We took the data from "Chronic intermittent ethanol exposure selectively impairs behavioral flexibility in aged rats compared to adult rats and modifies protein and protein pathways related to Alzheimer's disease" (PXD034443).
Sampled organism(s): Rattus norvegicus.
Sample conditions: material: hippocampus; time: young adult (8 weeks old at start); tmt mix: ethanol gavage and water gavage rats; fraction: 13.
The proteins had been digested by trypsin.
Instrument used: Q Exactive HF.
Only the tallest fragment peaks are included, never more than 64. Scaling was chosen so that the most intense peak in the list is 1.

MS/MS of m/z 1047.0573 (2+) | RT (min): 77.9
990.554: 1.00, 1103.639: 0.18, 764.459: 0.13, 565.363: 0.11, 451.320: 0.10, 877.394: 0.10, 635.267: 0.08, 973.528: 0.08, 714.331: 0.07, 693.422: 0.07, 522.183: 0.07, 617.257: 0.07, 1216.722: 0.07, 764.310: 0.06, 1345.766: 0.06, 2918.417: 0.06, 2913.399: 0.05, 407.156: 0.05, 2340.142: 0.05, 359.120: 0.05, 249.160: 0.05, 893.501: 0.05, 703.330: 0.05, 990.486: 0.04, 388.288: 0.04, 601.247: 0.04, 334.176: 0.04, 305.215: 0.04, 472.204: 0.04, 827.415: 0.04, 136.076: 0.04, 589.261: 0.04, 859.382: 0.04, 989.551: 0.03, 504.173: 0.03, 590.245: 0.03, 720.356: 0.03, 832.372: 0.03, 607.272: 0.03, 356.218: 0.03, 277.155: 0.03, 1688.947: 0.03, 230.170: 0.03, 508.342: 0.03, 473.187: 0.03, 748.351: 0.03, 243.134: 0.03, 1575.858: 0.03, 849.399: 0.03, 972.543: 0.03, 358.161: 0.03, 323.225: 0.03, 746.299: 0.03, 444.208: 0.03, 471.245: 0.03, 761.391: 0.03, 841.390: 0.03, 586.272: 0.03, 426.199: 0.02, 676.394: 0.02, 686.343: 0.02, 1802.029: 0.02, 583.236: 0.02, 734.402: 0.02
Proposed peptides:
1. IYGADDIELLPEAQNK[TMTpro]	0.99
PTMs: a TMTpro tag on K16 | Molecular formula: C87[13C]7H150N20[15N]2O31 | Matched intensity: 72% | Bond coverage: 12 of 15 | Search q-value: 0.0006 | Residues the ladder does not order: I1-Y2, A4-D6
Fragment matches: imm. Y (136.076), int(IE) (243.134), a2 (249.160), b2 (277.155), whole tag (305.215), b3 (334.176), int(IEL) (356.218), int(DIE) (358.161), int(GADD) (359.120), int(YGAD) (407.156), int(PEAQ) (426.199), y1 (451.320), int(DIEL) (471.245), int(DDIE) (473.187), y2 (565.363), a6 (607.272), b6-H2O (617.257), b6 (635.267), y3-NH3 (676.394), y3 (693.422), a7 (720.356), b7 (748.351), y4 (764.459), a8 (849.399), b8-H2O (859.382), b8 (877.394), y5 (893.501), y6-H2O (972.543), y6-NH3 (973.528), b9 (990.486), y6 (990.554), y7 (1103.639), y8 (1216.722), y9 (1345.766)